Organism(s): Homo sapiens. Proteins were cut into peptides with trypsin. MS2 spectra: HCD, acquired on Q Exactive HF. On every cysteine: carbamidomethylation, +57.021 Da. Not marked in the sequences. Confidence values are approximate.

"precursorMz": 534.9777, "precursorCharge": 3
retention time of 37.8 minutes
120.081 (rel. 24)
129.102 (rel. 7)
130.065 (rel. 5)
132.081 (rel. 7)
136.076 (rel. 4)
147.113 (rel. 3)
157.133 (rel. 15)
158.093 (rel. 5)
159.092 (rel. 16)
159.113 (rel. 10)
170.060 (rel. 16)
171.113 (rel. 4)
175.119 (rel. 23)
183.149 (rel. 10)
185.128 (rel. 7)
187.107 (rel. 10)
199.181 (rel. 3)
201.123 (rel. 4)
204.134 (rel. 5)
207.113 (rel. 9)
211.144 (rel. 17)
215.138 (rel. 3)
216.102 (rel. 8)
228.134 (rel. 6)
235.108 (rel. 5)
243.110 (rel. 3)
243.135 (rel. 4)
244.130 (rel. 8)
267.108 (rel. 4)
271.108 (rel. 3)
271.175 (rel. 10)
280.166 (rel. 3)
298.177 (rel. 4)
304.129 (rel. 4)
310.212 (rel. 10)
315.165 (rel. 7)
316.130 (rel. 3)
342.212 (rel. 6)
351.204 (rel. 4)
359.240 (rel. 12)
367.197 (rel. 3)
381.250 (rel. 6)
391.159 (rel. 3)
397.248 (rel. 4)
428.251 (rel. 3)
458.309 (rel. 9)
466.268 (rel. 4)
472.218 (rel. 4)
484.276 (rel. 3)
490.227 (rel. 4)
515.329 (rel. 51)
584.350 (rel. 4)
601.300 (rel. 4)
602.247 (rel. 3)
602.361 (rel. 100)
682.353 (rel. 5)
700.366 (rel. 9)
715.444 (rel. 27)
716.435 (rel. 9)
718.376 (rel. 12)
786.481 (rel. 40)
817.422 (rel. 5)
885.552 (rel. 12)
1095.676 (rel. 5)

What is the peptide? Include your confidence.
VSFSSPLVAISGVALR (0.99)

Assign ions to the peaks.
120.081: imm(F); 157.133: internal AI-CO; 158.093: y1-NH3; 159.113: a2; 171.113: internal VA; 175.119: y1; 183.149: internal PL-CO; 185.128: internal AI; 187.107: b2; 201.123: internal IS; 207.113: internal SF-CO; 211.144: internal PL; 228.134: internal GVA; 235.108: internal SF; 244.130: internal SGV; 271.175: y2-NH3; 280.166: internal SPL-H2O; 298.177: internal SPL; 310.212: internal PLV; 315.165: internal SGVA; 342.212: y3-NH3; 359.240: y3; 381.250: internal PLVA; 458.309: y4; 490.227: b5-H2O; 515.329: y5; 584.350: y6-H2O; 602.361: y6; 700.366: b7-H2O; 715.444: y7; 718.376: b7; 786.481: y8; 885.552: y9; 1095.676: y11

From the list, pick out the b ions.
b2 and b7.

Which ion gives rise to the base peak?
Ion y6 is the peak at m/z 602.361: the last 6 residues (SGVALR), charge 1+.